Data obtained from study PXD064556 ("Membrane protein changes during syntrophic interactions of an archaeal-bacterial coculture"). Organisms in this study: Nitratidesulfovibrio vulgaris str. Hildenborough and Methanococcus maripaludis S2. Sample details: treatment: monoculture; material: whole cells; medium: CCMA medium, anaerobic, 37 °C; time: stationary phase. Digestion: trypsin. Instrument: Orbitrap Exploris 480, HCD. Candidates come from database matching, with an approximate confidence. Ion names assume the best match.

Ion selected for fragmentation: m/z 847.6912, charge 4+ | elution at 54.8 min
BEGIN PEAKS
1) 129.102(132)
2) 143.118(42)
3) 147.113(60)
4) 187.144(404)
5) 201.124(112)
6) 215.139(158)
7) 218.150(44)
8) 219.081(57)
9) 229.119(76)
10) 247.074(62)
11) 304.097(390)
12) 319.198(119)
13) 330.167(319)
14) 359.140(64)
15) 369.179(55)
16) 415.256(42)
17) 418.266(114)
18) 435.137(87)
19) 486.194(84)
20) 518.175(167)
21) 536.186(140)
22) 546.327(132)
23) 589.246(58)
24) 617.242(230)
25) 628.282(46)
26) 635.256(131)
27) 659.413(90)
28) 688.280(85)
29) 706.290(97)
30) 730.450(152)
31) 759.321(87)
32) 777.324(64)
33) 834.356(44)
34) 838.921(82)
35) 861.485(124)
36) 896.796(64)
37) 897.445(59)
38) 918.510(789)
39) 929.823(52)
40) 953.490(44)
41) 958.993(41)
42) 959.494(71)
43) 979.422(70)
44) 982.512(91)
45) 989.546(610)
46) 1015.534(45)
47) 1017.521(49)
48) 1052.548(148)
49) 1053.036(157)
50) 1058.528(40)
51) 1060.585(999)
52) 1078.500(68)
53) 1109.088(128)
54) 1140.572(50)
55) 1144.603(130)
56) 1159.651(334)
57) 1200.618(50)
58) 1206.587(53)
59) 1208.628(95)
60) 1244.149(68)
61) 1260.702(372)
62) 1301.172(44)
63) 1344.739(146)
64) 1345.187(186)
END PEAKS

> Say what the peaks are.
a2 = 187.14; b3 = 330.17; b2 = 215.14; y19(2+) = 1052.55; y1-H2O = 129.10; y21(2+) = 1144.60; y20(2+) = 1109.09; y4 = 418.27; y4-NH3(2+) = 201.12; y22(2+) = 1208.63; y28(3+) = 982.51; y17(2+) = 959.49; y9 = 979.42; y10 = 1078.50; y23(2+) = 1244.15; y25(3+) = 896.80; y1 = 147.11; y11 = 1206.59; y26(3+) = 929.82; y24(2+) = 1301.17; y27(3+) = 953.49; y30(3+) = 1058.53

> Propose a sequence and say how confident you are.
{"TLDISAVSNAQAIADEVEKILKVSEDDDTAVK": "high, 98%"}
Apparently also in the isolation window: DMGMTVAAGMAIQVTAK, charge 2, m/z 847.92; its peaks: y2 = 218.15; b2 = 247.07; b3 = 304.10; y3 = 319.20; b4 = 435.14; b5 = 536.19; y5 = 546.33; b6 = 635.26; y6 = 659.41; b7 = 706.29; y7 = 730.45; b8 = 777.32; b9 = 834.36; y8 = 861.49; y9 = 918.51; y10 = 989.55; y11 = 1060.59; y12 = 1159.65; y13 = 1260.70